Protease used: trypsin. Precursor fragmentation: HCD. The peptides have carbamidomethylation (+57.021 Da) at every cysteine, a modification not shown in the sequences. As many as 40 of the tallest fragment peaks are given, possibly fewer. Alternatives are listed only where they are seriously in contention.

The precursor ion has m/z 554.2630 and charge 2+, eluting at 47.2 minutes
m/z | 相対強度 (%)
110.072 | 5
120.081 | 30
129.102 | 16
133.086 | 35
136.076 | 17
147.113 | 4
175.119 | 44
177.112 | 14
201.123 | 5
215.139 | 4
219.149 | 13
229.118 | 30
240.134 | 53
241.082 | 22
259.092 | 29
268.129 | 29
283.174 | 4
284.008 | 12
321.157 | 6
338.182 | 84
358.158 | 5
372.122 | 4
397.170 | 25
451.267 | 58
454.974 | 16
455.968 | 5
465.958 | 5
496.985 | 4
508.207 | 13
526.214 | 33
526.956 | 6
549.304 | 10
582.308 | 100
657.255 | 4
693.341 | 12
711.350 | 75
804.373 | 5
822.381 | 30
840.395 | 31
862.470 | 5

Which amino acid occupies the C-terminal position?
That is arginine (R).

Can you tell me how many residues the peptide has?
9 residues in total.

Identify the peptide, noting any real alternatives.
[Gln->pyro-Glu]-QGVEEMLYR [99%]

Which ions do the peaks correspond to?
* 175.119 = y1+
* 338.182 = y2+
* 451.267 = y3+
* 582.308 = y4+
* 711.350 = y5+
* 840.395 = y6+
* 268.129 = b3+
* 397.170 = b4+
* 526.214 = b5+
* 657.255 = b6+
* 321.157 = y2-NH3+
* 693.341 = y5-H2O+
* 822.381 = y6-H2O+
* 508.207 = b5-H2O+
* 240.134 = a3+
* 201.123 = VE-CO internal
* 229.118 = VE internal
* 241.082 = EE-H2O internal
* 259.092 = EE internal
* 358.158 = VEE internal
* 136.076 = imm Y

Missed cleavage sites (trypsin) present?
There are none.

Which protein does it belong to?
Condensin-2 complex subunit G2 (NCAPG2, Q86XI2), residues 321 to 329.

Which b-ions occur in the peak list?
b3, b4, b5 and b6.

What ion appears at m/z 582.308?
m/z 582.308 = y4+; the last 4 residues (MLYR), charge 1+.